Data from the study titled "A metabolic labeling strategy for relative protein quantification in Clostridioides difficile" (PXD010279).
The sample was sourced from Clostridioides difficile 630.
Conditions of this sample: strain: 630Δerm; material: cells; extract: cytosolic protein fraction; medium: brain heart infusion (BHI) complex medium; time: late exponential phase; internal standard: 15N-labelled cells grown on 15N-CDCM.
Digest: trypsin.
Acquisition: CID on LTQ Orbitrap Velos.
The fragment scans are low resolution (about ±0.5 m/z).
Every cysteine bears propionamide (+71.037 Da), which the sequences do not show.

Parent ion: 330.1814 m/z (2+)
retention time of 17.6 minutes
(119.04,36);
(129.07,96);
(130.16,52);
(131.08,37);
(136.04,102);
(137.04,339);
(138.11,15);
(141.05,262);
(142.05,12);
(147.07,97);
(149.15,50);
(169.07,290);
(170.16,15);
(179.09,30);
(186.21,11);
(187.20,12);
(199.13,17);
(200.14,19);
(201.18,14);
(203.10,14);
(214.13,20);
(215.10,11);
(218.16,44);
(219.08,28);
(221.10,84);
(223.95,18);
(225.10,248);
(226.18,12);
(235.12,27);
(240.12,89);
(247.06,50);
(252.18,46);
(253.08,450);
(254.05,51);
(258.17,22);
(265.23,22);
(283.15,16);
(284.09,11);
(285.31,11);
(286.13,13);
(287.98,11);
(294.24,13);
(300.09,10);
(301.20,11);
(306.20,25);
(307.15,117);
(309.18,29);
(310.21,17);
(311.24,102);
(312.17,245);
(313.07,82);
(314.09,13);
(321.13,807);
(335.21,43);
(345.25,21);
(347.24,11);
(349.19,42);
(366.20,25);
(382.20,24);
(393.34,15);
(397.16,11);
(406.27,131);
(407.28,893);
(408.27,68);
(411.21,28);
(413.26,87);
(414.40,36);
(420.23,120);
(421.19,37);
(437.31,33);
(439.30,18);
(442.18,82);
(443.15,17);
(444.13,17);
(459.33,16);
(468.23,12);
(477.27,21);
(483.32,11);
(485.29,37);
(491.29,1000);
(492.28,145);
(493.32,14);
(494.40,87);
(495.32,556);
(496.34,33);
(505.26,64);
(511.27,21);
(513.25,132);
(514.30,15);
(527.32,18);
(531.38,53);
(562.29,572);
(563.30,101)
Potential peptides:
1. PAAAMAK: confident, 99%
Mods: none; Mass error: +1.5 ppm; Bonds covered: 6 of 6; Source protein: Pyruvate:ferredoxin oxidoreductase (pfo, Q183B6); Residues: 1017-1023; Termini: one end was not made by the enzyme; Residues the ladder does not order: none
Interpreted peaks: 147.07: y1, 218.16: y2, 349.19: y3, 420.23: y4, 491.29: y5, 562.29: y6, 169.07: b2, 240.12: b3, 311.24: b4, 442.18: b5, 513.25: b6, 129.07: y1-H2O, 495.32: b6-H2O, 141.05: a2, 485.29: a6, 321.13: p-H2O^2, 421.19: y4+i, 443.15: b5+i, 492.28: y5+i, 496.34: b6-H2O+i, 514.30: b6+i, 563.30: y6+i